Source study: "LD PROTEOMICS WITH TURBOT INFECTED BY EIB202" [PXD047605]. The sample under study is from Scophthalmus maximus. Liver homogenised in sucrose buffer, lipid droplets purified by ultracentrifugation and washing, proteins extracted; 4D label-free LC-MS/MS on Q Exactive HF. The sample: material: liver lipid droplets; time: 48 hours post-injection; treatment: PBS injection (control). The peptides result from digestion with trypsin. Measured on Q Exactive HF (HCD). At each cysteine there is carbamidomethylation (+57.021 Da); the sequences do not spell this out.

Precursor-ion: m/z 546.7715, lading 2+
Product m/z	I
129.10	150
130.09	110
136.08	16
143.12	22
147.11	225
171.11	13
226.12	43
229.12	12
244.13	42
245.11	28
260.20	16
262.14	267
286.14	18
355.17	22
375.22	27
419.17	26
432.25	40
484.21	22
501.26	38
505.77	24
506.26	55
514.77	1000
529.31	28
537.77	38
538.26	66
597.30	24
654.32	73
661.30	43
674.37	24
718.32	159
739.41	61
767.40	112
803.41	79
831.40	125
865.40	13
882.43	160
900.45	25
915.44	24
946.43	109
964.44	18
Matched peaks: 147.11 -> y1 | 262.14 -> y2 | 375.22 -> y3 | 432.25 -> y4 | 674.37 -> y6 | 419.17 -> b3 | 661.30 -> b5 | 718.32 -> b6 | 831.40 -> b7 | 946.43 -> b8 | 129.10 -> y1-H2O | 130.09 -> y1-NH3 | 244.13 -> y2-H2O | 245.11 -> y2-NH3 | 355.17 -> b3-CH4SO | 484.21 -> b4-CH4SO | 597.30 -> b5-CH4SO | 654.32 -> b6-CH4SO | 767.40 -> b7-CH4SO | 882.43 -> b8-CH4SO | 803.41 -> a7 | 514.77 -> prec-CH4SO++ | 537.77 -> prec-H2O++ | 538.26 -> prec-NH3++ | 286.14 -> internal-GID
Best hit: RM[Oxidation]DELGIDK
Match confidence: firm
Modified residues: oxidation on M2
Molecular formula: C44H77N13O17S
Calculated monoisotopic mass: 1091.5281 Da
Mass error: +0.3 ppm
Intensity explained: 88%
Cleavages seen: 5 of 8